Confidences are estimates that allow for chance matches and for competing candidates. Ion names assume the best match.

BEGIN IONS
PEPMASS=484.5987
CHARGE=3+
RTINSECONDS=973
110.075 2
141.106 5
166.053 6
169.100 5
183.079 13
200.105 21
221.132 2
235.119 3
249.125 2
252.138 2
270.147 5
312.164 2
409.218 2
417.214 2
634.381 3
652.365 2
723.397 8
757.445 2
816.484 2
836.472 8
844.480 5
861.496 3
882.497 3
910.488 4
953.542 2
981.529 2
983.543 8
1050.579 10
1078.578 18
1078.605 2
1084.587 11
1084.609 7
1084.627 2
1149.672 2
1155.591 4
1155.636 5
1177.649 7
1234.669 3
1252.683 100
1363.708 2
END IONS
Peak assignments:
m/z 1252.683: y12
m/z 200.105: b2
m/z 183.079: b2-NH3
m/z 1084.587: y10
m/z 983.543: y9
m/z 723.397: y7
m/z 836.472: y8
m/z 270.147: int. PAT
m/z 1155.636: y11
m/z 141.106: int. PA-CO
m/z 169.100: int. PA
m/z 235.119: int. PH
m/z 1234.669: y12-H2O
m/z 652.365: y6
m/z 221.132: int. TF-CO
m/z 252.138: int. PAT-H2O
m/z 312.164: y3
m/z 409.218: y4
m/z 417.214: int. PATF
m/z 1363.708: y13-NH3
m/z 249.125: int. TF
Match: AQPATFLARSPHVG (firm, 99%)
Mods: none | Calculated mass: 1450.7681 Da | Error: +4.2 ppm | Intensity explained: 71% | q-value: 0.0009 | Precursor neutral mass: 1450.774 Da | Order taken from the database: A1-Q2, R9-S10, H12-G14

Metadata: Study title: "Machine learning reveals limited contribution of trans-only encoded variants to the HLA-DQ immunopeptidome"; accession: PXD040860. The material is from Homo sapiens. Sample conditions: run type: fraction series; strain: IHW09100; material: HLA-homozygous B lymphoblastoid cells; medium: RPMI with 15% fetal bovine serum and sodium pyruvate; extract: HLA-DQ-bound peptides (SPVL3 antibody affinity eluate); fraction: RP-HPLC fraction 19. These peptides were analyzed without prior protease digestion. Run on TripleTOF 5600.